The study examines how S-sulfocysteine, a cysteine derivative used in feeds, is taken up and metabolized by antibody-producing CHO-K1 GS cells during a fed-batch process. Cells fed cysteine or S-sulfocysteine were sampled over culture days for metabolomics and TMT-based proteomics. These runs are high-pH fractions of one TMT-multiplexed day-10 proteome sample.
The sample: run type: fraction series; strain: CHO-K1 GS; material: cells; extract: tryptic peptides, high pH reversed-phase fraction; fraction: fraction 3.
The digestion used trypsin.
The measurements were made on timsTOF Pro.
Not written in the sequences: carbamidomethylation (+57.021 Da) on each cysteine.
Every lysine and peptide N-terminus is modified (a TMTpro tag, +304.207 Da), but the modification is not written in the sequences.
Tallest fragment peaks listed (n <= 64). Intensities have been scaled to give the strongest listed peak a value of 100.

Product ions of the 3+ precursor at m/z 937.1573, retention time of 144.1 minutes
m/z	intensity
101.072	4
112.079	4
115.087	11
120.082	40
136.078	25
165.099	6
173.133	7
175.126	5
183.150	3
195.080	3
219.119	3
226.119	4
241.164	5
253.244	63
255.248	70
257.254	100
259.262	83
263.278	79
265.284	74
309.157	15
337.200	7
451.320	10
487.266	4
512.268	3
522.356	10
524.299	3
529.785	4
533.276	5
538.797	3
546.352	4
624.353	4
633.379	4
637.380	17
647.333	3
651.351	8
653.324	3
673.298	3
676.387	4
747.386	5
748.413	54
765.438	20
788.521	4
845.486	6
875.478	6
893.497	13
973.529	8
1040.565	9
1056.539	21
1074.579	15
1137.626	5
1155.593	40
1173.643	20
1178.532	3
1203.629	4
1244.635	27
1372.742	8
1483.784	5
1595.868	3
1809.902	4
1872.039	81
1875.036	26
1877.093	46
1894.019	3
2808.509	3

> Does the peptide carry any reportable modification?
Nope.

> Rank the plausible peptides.
QLSDPQTVAGAFSYFQQDAK (0.99)

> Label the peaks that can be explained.
101.072 = Q immonium | 120.082 = F immonium | 136.078 = Y immonium | 451.320 = y_1 | 512.268 = y_6-NH3++ | 522.356 = y_2 | 546.352 = b_2 | 633.379 = b_3 | 637.380 = y_3 | 748.413 = b_4 | 765.438 = y_4 | 875.478 = y_5-H2O | 893.497 = y_5 | 973.529 = b_6 | 1040.565 = y_6 | 1074.579 = b_7 | 1173.643 = b_8 | 1203.629 = y_7 | 1372.742 = b_11

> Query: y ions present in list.
y1, y2, y3, y4, y5, y6 and y7.

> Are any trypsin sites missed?
Zero.

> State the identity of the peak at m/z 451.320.
The ion at m/z 451.320 is y_1, corresponding to the last residue (K), charge 1+.